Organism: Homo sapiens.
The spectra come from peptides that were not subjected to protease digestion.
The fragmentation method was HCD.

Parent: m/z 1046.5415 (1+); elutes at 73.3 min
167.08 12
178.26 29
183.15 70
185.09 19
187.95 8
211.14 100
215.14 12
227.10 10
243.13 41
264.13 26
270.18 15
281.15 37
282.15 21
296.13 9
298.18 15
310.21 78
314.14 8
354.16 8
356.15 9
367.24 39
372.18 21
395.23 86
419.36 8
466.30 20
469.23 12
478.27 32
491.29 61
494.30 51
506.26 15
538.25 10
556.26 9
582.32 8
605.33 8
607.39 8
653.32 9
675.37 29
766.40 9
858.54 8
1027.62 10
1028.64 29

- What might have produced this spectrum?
  IEEPSPIVY (very high, 99%)

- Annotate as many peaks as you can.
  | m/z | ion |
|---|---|
| 395.23 | int(PSPI) |
| 310.21 | int(PIV) |
| 491.29 | y4 |
| 494.30 | int(PSPIV) |
| 243.13 | b2 |
| 281.15 | y2 |
| 675.37 | y6 |
| 264.13 | int(PSP-H2O) |
| 372.18 | b3 |
| 282.15 | int(PSP) |
| 298.18 | int(SPI) |
| 469.23 | b4 |
| 215.14 | a2 |
| 538.25 | b5-H2O |
| 766.40 | b7 |
| 556.26 | b5 |
| 653.32 | b6 |
| 296.13 | int(EPS-H2O) |
| 356.15 | int(EEP) |
| 314.14 | int(EPS) |

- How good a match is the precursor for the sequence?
  The calculated m/z comes out at 1046.5405, for an error of +1.0 ppm.